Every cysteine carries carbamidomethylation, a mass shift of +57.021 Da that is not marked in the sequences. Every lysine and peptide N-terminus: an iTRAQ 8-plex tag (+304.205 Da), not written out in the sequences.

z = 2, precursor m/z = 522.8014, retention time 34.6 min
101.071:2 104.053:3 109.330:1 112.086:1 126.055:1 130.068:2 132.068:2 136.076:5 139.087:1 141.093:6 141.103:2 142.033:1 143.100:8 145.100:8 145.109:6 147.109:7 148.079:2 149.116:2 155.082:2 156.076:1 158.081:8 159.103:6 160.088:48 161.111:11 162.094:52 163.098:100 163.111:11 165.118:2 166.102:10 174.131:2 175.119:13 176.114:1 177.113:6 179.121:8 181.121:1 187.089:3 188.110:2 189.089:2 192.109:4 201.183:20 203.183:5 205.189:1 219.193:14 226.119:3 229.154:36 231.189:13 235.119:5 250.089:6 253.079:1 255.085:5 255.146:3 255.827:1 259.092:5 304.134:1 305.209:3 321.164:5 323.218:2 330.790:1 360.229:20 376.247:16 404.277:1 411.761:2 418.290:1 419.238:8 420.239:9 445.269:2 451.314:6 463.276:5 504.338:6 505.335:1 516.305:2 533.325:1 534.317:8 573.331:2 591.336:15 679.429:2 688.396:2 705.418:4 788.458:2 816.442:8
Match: ASAGPQPL - very strong
Mods: only the fixed ones
Precursor error: -3.4 ppm
Intensity explained: 16%
Protein: Talin-1 (TLN1, Q9Y490)
Residues: 944-951
Protein's organism: Homo sapiens
Precursor neutral mass: 1043.588 Da
Residues whose order the peaks leave open: P7-L8
Fragment matches:
Q immonium	101.071
y2	229.154
cleaved tag	305.209
b1	376.247
b2-H2O	445.269
b2	463.276
b3-H2O	516.305
b3	534.317
b4-H2O	573.331
b4	591.336
b5	688.396
b6	816.442

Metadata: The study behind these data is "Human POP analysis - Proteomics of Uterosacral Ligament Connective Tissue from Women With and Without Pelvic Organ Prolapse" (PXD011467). In terms of species, the sample is from Homo sapiens. Experimental condition: material: uterosacral ligament connective tissue. Digestion protease: trypsin. Acquisition instrument: Q Exactive.